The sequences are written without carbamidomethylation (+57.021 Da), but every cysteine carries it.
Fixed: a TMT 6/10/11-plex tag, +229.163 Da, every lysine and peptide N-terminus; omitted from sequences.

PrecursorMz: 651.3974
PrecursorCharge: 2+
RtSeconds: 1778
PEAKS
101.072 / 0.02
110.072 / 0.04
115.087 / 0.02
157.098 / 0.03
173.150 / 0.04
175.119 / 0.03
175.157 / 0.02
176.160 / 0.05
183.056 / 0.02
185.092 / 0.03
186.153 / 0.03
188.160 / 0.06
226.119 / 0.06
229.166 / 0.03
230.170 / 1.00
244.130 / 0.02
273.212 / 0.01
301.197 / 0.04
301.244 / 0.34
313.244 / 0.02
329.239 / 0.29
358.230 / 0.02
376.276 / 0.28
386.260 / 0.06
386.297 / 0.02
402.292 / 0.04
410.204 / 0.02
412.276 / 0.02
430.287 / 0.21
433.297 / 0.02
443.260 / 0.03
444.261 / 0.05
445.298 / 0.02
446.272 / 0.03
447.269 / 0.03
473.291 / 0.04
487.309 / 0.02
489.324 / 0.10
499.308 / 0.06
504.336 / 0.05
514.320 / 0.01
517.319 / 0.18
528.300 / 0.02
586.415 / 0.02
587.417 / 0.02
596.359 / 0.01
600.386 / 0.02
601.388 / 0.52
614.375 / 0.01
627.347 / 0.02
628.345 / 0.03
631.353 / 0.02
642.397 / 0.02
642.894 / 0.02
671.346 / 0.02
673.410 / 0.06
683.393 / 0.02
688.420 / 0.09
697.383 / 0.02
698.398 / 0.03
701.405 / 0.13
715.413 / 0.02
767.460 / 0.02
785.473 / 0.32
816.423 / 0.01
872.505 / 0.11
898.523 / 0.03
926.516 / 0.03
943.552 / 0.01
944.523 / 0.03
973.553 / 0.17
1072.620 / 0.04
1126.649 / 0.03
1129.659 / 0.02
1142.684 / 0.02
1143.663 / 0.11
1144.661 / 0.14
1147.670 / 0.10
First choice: VTSPSPQK
P(correct): 0.99
Chemical formula: C52[13C]8H102N12[15N]2O17 | Backbone bonds with an ion: 7 of 7 | Taxon: Mus musculus | Neutral mass: 1300.780 Da | Order not fixed by the main ion series: none
Ions assigned:
m/z 376.276: y1
m/z 504.336: y2
m/z 601.388: y3
m/z 688.420: y4
m/z 785.473: y5
m/z 872.505: y6
m/z 973.553: y7
m/z 329.239: b1
m/z 430.287: b2
m/z 517.319: b3
m/z 614.375: b4
m/z 701.405: b5
m/z 926.516: b7
m/z 487.309: y2-NH3
m/z 767.460: y5-H2O
m/z 412.276: b2-H2O
m/z 499.308: b3-H2O
m/z 596.359: b4-H2O
m/z 683.393: b5-H2O
m/z 301.244: a1
m/z 402.292: a2
m/z 489.324: a3
m/z 673.410: a5
m/z 898.523: a7
m/z 642.397: prec-H2O++
m/z 157.098: int. SP-CO
m/z 185.092: int. SP
m/z 226.119: int. PQ
m/z 410.204: int. PSPQ
m/z 101.072: Imm-Q
m/z 230.170: whole tag
m/z 642.894: prec-H2O++ 13C

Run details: The analysed material came from Mus musculus. Sample conditions: material: skeletal muscle. The protein sample was treated with trypsin for digestion. Instrument for these spectra: Q Exactive HF.